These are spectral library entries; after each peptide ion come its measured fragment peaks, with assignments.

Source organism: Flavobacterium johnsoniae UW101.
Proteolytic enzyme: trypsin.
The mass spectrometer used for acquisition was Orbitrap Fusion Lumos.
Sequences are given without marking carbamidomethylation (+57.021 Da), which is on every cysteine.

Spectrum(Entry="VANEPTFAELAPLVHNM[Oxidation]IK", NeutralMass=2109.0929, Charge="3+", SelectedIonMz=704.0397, moz=[156.501, 171.113, 172.648, 180.288, 186.087, 199.107, 221.292, 226.082, 227.919, 242.147, 244.092, 260.421, 266.313, 285.156, 289.284, 328.165, 374.343, 412.855, 484.272, 521.273, 546.254, 654.258, 658.334, 662.050, 670.130, 730.374, 736.364, 757.404, 849.459, 870.487, 903.543, 967.540, 975.579, 994.370, 1038.583, 1151.653], relInt=[0.111, 0.265, 0.111, 0.102, 0.115, 0.127, 0.123, 0.163, 0.114, 0.126, 0.257, 0.117, 0.113, 0.277, 0.114, 0.125, 0.129, 0.156, 0.264, 0.213, 0.188, 0.136, 0.275, 0.174, 0.141, 0.143, 0.231, 0.205, 0.237, 0.147, 0.406, 1.000, 0.151, 0.143, 0.387, 0.228], ann=["", "b2", "", "", "int(AN)", "int(PT)", "", "int(NE-H2O)", "", "", "int(NE)", "", "", "b3", "", "", "", "", "y8(2+)", "y4", "int(PTFAE)", "", "y5", "", "", "", "", "y6", "", "y7", "y8-CH4SO", "y8", "", "", "y9", "y10"])
Confidence: almost certain

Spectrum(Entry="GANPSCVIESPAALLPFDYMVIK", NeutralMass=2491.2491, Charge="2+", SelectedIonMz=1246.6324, moz=[157.097, 175.119, 185.092, 212.103, 237.087, 240.134, 243.109, 245.129, 254.114, 260.105, 260.197, 264.361, 272.172, 284.124, 295.111, 317.128, 327.112, 327.166, 340.161, 345.123, 347.139, 353.181, 353.219, 359.266, 360.155, 362.151, 373.192, 394.180, 410.138, 410.167, 416.197, 438.307, 440.249, 444.191, 454.230, 457.639, 466.302, 467.225, 490.306, 495.223, 507.262, 509.206, 523.218, 529.284, 535.325, 553.335, 557.275, 569.295, 570.195, 578.260, 587.225, 615.554, 651.257, 653.370, 654.260, 658.365, 664.373, 668.321, 669.269, 671.316, 682.376, 686.302, 725.335, 753.326, 767.344, 768.398, 773.344, 782.356, 799.382, 800.371, 811.376, 825.456, 838.421, 839.404, 866.413, 911.391, 913.476, 979.494, 997.437, 1012.517, 1015.452, 1119.554, 1125.600, 1141.094, 1141.595, 1198.599, 1218.618, 1238.666, 1239.686, 1254.602, 1309.725, 1331.700, 1353.247, 1381.778, 1477.811, 1564.841, 1675.879, 1693.883, 1694.893, 1806.971], relInt=[0.034, 0.035, 0.052, 0.046, 0.094, 0.074, 0.056, 0.038, 0.033, 0.089, 0.055, 0.032, 0.149, 0.044, 0.038, 0.051, 0.178, 0.036, 0.043, 0.298, 0.032, 0.165, 0.106, 0.061, 0.266, 0.039, 0.043, 0.060, 0.040, 0.043, 0.081, 0.060, 0.080, 0.327, 0.046, 0.032, 0.144, 0.045, 0.119, 0.070, 0.039, 0.043, 0.176, 0.051, 0.047, 0.085, 0.175, 0.072, 0.053, 0.088, 0.054, 0.033, 0.040, 0.198, 0.296, 0.048, 0.033, 0.082, 0.085, 0.036, 0.100, 0.136, 0.093, 0.330, 0.057, 0.086, 0.041, 0.034, 0.076, 0.049, 0.032, 0.033, 0.048, 0.042, 0.180, 0.034, 0.155, 0.072, 0.035, 1.000, 0.045, 0.055, 0.216, 0.167, 0.281, 0.038, 0.077, 0.152, 0.067, 0.039, 0.085, 0.034, 0.034, 0.037, 0.611, 0.219, 0.044, 0.100, 0.145, 0.109], ann=["", "", "", "", "", "int(PAA)", "b3", "", "", "", "y2", "", "", "", "", "", "int(PSC-H2O)", "int(SPAA)", "b4", "int(PSC)", "int(SCV)", "", "int(PAAL)", "y3", "int(PFD)", "", "int(CVI)", "int(YMV)", "int(DYM)", "b5-NH3", "", "", "", "int(PSCV)", "", "", "int(PAALL)", "", "y4", "", "int(YMVI)", "int(DYMV)", "int(PFDY)", "", "", "", "int(PSCVI)", "", "b6-NH3", "", "b6", "", "", "y5", "int(PFDYM)", "", "", "", "b7-NH3", "", "y12-NH3(2+)", "", "", "int(PFDYMV)", "", "y6", "", "b8-NH3", "b8", "", "", "", "", "", "", "b9-NH3", "", "", "b10-H2O", "y8", "b10", "", "y9", "", "", "", "", "", "", "", "y11", "", "", "", "y13", "y14", "y15-H2O", "y15", "y15 isotope", "y16"])
Confidence: almost certain

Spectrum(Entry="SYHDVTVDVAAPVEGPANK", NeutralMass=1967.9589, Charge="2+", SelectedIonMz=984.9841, moz=[169.133, 170.870, 174.037, 176.185, 178.879, 181.107, 185.091, 186.224, 209.321, 223.107, 226.117, 242.816, 243.144, 244.128, 244.672, 247.620, 248.889, 253.092, 261.155, 266.112, 281.765, 283.139, 284.122, 296.254, 301.129, 301.159, 309.154, 326.169, 334.149, 340.160, 341.146, 344.495, 352.160, 370.150, 388.160, 397.209, 412.218, 416.154, 429.244, 435.198, 445.159, 451.228, 453.208, 454.227, 469.237, 486.265, 499.794, 503.187, 521.948, 523.286, 543.219, 551.281, 574.260, 584.244, 597.296, 598.292, 602.256, 615.307, 659.273, 665.326, 667.298, 682.339, 685.291, 703.303, 766.361, 776.385, 784.359, 793.420, 794.403, 802.369, 811.428, 837.408, 851.425, 859.935, 860.439, 882.465, 899.382, 908.449, 917.396, 953.501, 988.469, 1016.465, 1052.570, 1069.489, 1087.501, 1140.520, 1150.567, 1158.536, 1167.596, 1194.647, 1266.662, 1367.712, 1466.778, 1581.807], relInt=[0.046, 0.029, 0.032, 0.025, 0.025, 0.037, 0.031, 0.026, 0.029, 0.067, 0.085, 0.036, 0.037, 0.064, 0.028, 0.028, 0.032, 0.439, 0.148, 0.034, 0.028, 0.032, 0.057, 0.028, 0.040, 0.035, 0.032, 0.068, 0.061, 0.060, 0.073, 0.033, 0.161, 0.277, 0.375, 0.055, 0.050, 0.043, 0.355, 0.057, 0.039, 0.050, 0.060, 0.041, 0.057, 0.634, 0.037, 1.000, 0.033, 0.033, 0.042, 0.052, 0.173, 0.038, 0.094, 0.039, 0.444, 0.414, 0.041, 0.057, 0.141, 0.043, 0.358, 0.184, 0.044, 0.040, 0.214, 0.041, 0.098, 0.085, 0.971, 0.048, 0.045, 0.045, 0.052, 0.303, 0.049, 0.056, 0.346, 0.310, 0.078, 0.193, 0.224, 0.051, 0.190, 0.061, 0.044, 0.195, 0.346, 0.037, 0.161, 0.353, 0.089, 0.113], ann=["", "", "", "", "", "", "", "", "", "a2", "int(GPA)", "", "y2-H2O", "y2-NH3", "", "", "", "int(HD)", "y2", "int(EGP-H2O)", "", "int(PAN)", "int(EGP)", "", "int(YH)", "", "", "int(PVE)", "", "int(GPAN)", "", "", "int(HDV)", "b3-H2O", "b3", "int(APVE)", "y4-NH3", "int(YHD)", "y4", "", "", "", "int(HDVT)", "", "y5-NH3", "y5", "", "b4", "", "", "", "int(PVEGPA)", "a5", "b5-H2O", "y6-H2O", "", "b5", "y6", "", "", "", "", "b6-H2O", "b6", "", "", "b7-H2O", "y8-H2O", "y8-NH3", "b7", "y8", "", "y17-NH3(2+)", "y17(2+)", "y17(2+) isotope", "y9", "b8-H2O", "", "b8", "y10", "a9", "b9", "y11", "b10-H2O", "b10", "b11-H2O", "y12-NH3", "b11", "y12", "", "y13", "y14", "y15", "y16"])
Confidence: almost certain